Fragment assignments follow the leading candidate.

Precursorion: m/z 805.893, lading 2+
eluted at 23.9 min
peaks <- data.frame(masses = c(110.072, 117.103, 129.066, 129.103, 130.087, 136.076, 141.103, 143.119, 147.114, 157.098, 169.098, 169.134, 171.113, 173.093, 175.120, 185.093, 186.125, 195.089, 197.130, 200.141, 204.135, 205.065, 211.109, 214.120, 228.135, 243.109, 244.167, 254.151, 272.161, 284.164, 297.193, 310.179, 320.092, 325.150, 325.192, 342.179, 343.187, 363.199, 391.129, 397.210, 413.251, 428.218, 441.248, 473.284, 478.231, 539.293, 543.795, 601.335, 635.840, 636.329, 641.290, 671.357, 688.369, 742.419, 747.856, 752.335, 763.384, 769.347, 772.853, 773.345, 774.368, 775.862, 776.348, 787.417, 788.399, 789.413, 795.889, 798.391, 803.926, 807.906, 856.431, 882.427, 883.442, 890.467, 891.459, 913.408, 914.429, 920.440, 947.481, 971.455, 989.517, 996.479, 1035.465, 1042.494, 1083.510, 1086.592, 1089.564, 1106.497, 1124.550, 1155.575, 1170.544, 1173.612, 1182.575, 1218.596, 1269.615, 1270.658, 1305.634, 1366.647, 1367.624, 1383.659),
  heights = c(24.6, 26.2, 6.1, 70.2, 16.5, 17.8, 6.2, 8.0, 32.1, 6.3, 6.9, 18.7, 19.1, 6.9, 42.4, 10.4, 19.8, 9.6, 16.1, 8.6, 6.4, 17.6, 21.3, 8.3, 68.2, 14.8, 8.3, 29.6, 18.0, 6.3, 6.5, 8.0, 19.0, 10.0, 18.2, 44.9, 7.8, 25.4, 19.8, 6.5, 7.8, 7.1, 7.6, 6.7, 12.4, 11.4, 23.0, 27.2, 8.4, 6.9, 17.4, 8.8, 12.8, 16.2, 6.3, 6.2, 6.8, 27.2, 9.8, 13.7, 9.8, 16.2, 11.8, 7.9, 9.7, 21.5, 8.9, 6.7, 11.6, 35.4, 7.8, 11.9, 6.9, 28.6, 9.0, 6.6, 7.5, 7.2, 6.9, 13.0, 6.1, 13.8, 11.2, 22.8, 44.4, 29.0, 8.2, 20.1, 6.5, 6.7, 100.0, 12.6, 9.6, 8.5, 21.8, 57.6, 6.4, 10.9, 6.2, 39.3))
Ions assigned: imm. Y (136.076) | y1+ (175.120) | a2+ (200.141) | b2-NH3+ (211.109) | b2+ (228.135) | b3-NH3+ (325.150) | b3+ (342.179) | y3+ (363.199) | a4+ (413.251) | b4+ (441.248) | y4+ (478.231) | y5+ (641.290) | y6+ (769.347) | y7+ (882.427) | y8+ (996.479) | y9+ (1083.510) | y10+ (1170.544) | y11+ (1269.615) | y12+ (1383.659)
First choice: VQNVSSNIQYDSTR
Confidence: 99%
Competing matches: none found
Elemental formula: C66H107N21O26; Share of listed intensity explained: 33%; Backbone bonds with an ion: 11 of 13; Order taken from the database: V1-Q2, S12-T13

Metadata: Enzyme used for proteolysis: trypsin. Fragmentation technique: HCD.